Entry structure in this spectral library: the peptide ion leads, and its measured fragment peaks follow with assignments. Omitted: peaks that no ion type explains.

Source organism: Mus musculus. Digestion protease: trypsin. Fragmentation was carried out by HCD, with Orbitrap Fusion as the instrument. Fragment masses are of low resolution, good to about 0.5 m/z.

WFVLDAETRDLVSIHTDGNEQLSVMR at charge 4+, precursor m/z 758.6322
159.00 (33) (imm W)
289.16 (20) (y2-17)
306.14 (48) (y2)
334.07 (21) (b2)
433.14 (7) (b3)
492.22 (17) (y4)
605.26 (12) (y5)
693.97 (15) (y12^2)
750.37 (11) (y13^2)
791.37 (23) (y21^3)
829.53 (10) (y22^3)
862.49 (16) (y7)
867.46 (66) (y23^3)
900.36 (100) (y16^2 or y24^3)
949.35 (45) (y25^3)
962.32 (13) (b8)
976.69 (28) (y8)
1033.52 (7) (y9)
1100.38 (7) (b9-18)
1148.58 (13) (y10)
1149.43 (8) (y10 13C)
1150.46 (8) (y20^2 or b20^2)
1216.59 (7) (b10-17)
1249.49 (14) (y11)
1250.50 (8) (y11 13C)
P(correct): 0.99